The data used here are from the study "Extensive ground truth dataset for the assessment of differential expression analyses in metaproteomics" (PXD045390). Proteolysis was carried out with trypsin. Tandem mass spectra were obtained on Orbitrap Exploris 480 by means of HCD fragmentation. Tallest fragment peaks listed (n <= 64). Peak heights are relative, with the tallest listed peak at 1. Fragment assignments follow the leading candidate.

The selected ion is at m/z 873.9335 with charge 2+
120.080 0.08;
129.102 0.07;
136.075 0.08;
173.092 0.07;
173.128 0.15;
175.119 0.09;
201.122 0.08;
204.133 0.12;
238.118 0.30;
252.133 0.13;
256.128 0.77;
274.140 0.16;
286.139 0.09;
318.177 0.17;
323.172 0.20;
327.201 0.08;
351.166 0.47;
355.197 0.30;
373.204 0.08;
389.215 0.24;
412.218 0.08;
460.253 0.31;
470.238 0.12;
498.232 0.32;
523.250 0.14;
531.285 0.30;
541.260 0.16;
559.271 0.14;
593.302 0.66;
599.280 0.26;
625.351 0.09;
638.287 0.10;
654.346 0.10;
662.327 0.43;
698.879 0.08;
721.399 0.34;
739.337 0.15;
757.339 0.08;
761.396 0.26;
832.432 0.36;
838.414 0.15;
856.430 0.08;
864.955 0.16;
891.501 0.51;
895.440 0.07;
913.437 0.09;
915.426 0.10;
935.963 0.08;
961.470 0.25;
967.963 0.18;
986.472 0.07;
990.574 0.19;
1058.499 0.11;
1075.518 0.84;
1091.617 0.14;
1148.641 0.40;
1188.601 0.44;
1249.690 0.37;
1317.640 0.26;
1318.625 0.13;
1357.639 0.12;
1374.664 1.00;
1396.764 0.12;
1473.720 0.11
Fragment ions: 204.133: y2 +GK, 318.177: y3 +N, 389.215: y4 +A, 460.253: y5 +A, 531.285: y6 +A, 662.327: y7 +M, 761.396: y8 +V, 832.432: y9 +A, 961.470: y10 +E, 1075.518: y11 +N, 1188.601: y12 +I, 1317.640: y13 +E, 1374.664: y14 +G, 1473.720: y15 +V, 838.414: y17++ +TT, 173.092: b2 +AT, 274.140: b3 +T, 373.204: b4 +V, 559.271: b6 +GE, 915.426: b9 +INE, 986.472: b10 +A, 129.102: y1-H2O, 1058.499: y11-NH3, 1357.639: y14-NH3, 256.128: b3-H2O, 355.197: b4-H2O, 412.218: b5-H2O, 541.260: b6-H2O, 654.346: b7-H2O, 173.128: internal TV-CO, 201.122: internal TV, 286.139: internal VGE
Ranked matches:
- ATTVGEINEAVMAAANGK	firm
Modifications: none
Chemical formula: C72H123N21O27S
Mass error: -5.4 ppm
Intensity explained: 56%
Cleavages seen: 16 of 17
Organism: Rhizobium johnstonii